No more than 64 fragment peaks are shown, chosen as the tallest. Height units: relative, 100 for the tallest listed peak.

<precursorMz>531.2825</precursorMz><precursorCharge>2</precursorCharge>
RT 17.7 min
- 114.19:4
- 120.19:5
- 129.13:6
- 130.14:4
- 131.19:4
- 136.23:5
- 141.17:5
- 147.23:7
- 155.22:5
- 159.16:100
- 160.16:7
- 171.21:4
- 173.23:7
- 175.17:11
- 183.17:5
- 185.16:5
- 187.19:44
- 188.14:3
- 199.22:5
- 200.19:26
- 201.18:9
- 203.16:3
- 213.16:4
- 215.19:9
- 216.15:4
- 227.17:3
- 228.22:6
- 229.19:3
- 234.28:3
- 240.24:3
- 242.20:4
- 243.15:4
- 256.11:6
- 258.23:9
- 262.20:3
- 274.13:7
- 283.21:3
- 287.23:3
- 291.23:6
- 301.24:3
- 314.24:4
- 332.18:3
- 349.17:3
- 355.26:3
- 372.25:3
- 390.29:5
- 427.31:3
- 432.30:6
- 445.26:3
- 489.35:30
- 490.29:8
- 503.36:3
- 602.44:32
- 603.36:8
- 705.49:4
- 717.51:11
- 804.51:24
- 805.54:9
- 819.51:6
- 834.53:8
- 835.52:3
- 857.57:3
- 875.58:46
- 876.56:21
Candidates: {"SVASDIGGSIR": "99%"}
Modified residues: none | Molecular formula: C43H76N14O17 | Theoretical neutral mass: 1060.5513 Da | Mass error: -0.8 ppm | Explained intensity: 60% | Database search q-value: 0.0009 | Neutral mass: 1060.550 Da
Interpreted peaks:
a2: 159.16
y1: 175.17
b2: 187.19
b3-H2O: 240.24
b3: 258.23
y4: 432.30
y5: 489.35
y5 M+1: 490.29
y6: 602.44
y6 M+1: 603.36
y7: 717.51
y8: 804.51
y8 M+1: 805.54
y9-H2O: 857.57
y9: 875.58
y9 M+1: 876.56

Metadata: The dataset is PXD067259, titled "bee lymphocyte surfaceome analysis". The sample under study is from Apis mellifera. Experimental condition: material: hemocytes; extract: cell-surface tryptic shaving peptides. Cleaved with trypsin. Instrument = Orbitrap Exploris 240; fragmentation = HCD. Fragments were measured at unit resolution, so match them within 0.5 m/z.